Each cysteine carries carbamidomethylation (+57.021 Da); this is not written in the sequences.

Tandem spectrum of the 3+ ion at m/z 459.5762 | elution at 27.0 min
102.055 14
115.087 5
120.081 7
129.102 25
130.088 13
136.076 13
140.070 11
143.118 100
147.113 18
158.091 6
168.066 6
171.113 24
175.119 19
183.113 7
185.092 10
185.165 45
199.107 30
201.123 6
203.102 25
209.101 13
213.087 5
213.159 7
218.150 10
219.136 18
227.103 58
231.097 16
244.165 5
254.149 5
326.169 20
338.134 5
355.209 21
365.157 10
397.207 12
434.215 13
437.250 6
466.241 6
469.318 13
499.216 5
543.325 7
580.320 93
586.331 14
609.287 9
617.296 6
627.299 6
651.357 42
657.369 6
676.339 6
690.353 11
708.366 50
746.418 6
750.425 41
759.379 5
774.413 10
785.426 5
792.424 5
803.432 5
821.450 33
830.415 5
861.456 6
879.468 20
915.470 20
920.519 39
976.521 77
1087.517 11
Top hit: AVTEPEVAPQHAK
ID confidence: 99%
Elemental formula: C60H97N17O20; Calculated mass: 1375.7096 Da; Precursor mass error: -2.0 ppm; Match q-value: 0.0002; Protein match: Zeaxanthin epoxidase, chloroplastic (LOC112289573, A0A2K1JQJ3); Measured neutral mass: 1375.707 Da
Interpreted peaks: 147.113 is y1; 218.150 is y2; 355.209 is y3; 580.320 is y5; 651.357 is y6; 750.425 is y7; 879.468 is y8; 976.521 is y9; 171.113 is b2; 627.299 is b6; 129.102 is y1-H2O; 130.088 is y1-NH3; 201.123 is y2-NH3; 466.241 is y4-NH3; 861.456 is y8-H2O; 254.149 is b3-H2O; 609.287 is b6-H2O; 143.118 is a2; 244.165 is a3; 199.107 is internal EP-CO; 203.102 is internal TE-CO; 213.087 is internal TE-H2O; 227.103 is internal EP; 231.097 is internal TE; 326.169 is internal PEV; 397.207 is internal PEVA; 434.215 is internal APQH; 102.055 is immonium E

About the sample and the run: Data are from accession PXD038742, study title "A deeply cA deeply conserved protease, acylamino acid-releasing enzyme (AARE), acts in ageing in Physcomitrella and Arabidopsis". Digestion was done with trypsin. The spectra were recorded on Q Exactive.